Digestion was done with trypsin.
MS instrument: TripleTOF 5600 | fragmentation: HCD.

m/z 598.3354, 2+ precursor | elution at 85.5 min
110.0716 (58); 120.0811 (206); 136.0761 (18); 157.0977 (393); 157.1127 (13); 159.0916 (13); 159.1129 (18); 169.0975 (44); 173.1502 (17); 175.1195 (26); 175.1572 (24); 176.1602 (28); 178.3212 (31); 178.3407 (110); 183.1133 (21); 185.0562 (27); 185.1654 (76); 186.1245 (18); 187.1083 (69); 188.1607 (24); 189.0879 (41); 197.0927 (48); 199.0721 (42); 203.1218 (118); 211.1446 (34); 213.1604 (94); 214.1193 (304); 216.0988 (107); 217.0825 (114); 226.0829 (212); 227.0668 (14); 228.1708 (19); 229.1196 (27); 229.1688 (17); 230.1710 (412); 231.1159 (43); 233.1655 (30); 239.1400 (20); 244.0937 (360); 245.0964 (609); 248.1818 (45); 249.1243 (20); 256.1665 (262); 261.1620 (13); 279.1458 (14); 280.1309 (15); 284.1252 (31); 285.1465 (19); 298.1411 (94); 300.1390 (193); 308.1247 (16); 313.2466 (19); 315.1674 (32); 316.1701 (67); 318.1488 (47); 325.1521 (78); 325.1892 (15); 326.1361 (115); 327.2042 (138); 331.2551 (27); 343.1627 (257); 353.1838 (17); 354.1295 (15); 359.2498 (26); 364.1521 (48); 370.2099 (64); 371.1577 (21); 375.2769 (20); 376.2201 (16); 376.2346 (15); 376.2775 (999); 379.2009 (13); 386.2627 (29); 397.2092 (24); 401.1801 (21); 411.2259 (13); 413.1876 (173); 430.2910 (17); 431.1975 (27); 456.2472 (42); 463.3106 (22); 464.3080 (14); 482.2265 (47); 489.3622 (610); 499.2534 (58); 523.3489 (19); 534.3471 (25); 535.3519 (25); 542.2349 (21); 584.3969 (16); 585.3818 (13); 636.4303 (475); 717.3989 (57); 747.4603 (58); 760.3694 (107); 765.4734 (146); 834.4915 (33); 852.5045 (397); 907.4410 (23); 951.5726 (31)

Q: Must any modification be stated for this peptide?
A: Yes, it is modified: acetylation on the N-terminus and a TMT 6/10/11-plex tag on K8.

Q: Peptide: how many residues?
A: Its length is 8 residues.

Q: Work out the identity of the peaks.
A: 376.28: y1+; 489.36: y2+; 245.10: b2+; 636.43: y3+; 230.17: cleaved tag; 852.50: y5+; 120.08: immonium F; 300.14: int MVS-H2O; 413.19: b4-H2O+; 765.47: y4+; 203.12: int MV-CO; 217.08: int SE; 187.11: int VS; 316.17: a3+; 747.46: y4-H2O+; 364.15: int SEF; 318.15: int MVS; 169.10: int VS-H2O; 231.12: int MV; 199.07: int SE-H2O; 189.09: int SE-CO; 834.49: y5-H2O+; 951.57: y6+; 233.17: int FL-CO; 431.20: b4+; 359.25: y1-NH3+; 542.23: b5-H2O+; 159.11: int VS-CO; 261.16: int FL

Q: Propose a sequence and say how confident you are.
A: {"[Acetyl]-AMVSEFLK[TMT6plex]": "99%"}

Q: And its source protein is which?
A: Annexin A1 (ANXA1, P04083), residues 2 to 9.

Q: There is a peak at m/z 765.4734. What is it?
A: The peak at m/z 765.4734 is y4+: the last 4 residues (EFLK), charge 1+.

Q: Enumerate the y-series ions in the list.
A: y1, y2, y3, y4, y5 and y6.